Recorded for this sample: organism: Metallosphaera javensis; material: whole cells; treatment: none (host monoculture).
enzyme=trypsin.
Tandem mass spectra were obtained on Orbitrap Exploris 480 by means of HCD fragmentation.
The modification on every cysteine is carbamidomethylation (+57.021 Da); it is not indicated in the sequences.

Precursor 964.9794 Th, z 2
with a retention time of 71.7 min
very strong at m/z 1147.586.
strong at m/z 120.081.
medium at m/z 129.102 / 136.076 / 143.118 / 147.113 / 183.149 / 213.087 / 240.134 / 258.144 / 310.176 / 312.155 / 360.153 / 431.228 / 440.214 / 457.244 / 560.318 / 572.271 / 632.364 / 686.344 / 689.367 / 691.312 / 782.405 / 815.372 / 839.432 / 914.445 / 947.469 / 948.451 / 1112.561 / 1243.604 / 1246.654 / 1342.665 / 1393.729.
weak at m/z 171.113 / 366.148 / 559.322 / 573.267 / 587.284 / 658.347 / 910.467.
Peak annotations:
120.081 → F immonium
129.102 → y1-H2O
136.076 → Y immonium
147.113 → y1
310.176 → y2
312.155 → int PDV
360.153 → b3
440.214 → y3-NH3
457.244 → y3
572.271 → y4
587.284 → b5
686.344 → b6
782.405 → y6
839.432 → y7
910.467 → y8
1112.561 → y10
1243.604 → y11
1342.665 → y12
ID: FPDVQVMTTAGPIDFYK
Confidence: confident, 99%
Modified residues: none
Chemical formula: C90H133N19O26S
Monoisotopic mass: 1927.9390 Da
Bonds covered: 11 of 16
Precursor neutral mass: 1927.944 Da
Order not shown by the fragments: F1-D3, V4-Q5, P12-I13